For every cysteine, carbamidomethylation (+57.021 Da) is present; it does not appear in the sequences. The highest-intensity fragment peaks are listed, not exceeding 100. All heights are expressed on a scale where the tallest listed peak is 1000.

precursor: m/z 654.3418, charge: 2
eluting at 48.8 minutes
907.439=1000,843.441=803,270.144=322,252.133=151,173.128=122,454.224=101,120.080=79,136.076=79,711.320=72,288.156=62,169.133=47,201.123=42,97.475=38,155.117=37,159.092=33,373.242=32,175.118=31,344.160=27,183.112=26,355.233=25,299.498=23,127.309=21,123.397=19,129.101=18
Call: LSSIPVM(+15.99)FNQR, confident, 99%
Intensity explained: 84%
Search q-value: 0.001
Protein match: Aminopeptidase (GSPATT00019968001, A0DTA8)
Protein's organism: Paramecium tetraurelia
Stretches of unproven order: L1-S2, P5-V6, M7-Q10
Fragment assignments:
| m/z | ion |
|---|---|
| 120.080 | Imm-F |
| 173.128 | a2 |
| 175.118 | y1 |
| 183.112 | b2-H2O |
| 201.123 | b2 |
| 270.144 | b3-H2O |
| 288.156 | b3 |
| 344.160 | int. PVM(+15.99) |
| 454.224 | y7++ |
| 711.320 | y5 |
| 843.441 | y7-CH4SO |
| 907.439 | y7 |

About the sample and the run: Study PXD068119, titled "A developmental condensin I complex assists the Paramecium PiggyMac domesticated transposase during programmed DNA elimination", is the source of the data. The sample analysed here came from Paramecium tetraurelia. Protease: trypsin. The experiment used timsTOF Pro 2 as its mass spectrometer.